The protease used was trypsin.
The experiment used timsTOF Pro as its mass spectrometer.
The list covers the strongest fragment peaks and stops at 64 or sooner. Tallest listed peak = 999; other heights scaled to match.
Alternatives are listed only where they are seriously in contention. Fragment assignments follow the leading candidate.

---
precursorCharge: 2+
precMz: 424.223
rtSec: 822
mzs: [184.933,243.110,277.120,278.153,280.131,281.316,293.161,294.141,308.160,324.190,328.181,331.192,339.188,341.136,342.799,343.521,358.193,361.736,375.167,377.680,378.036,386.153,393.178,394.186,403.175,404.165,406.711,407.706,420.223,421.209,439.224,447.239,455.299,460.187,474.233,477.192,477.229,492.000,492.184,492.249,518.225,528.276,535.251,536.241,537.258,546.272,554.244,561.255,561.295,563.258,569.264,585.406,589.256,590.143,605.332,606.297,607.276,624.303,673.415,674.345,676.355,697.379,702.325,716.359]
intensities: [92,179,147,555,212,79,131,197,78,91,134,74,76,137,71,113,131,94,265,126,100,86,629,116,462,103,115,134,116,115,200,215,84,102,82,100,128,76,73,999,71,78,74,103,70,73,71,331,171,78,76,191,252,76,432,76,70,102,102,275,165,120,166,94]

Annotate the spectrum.
y_2 278.153, y_3 393.178, y_4 492.249, y_5 605.332, b_2 243.110, y_3-H2O 375.167, y_4-H2O 474.233, y_6-NH3 716.359, y_6-H2O++ 358.193

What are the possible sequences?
{"NQLVDMK": "95%"}

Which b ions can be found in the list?
b2.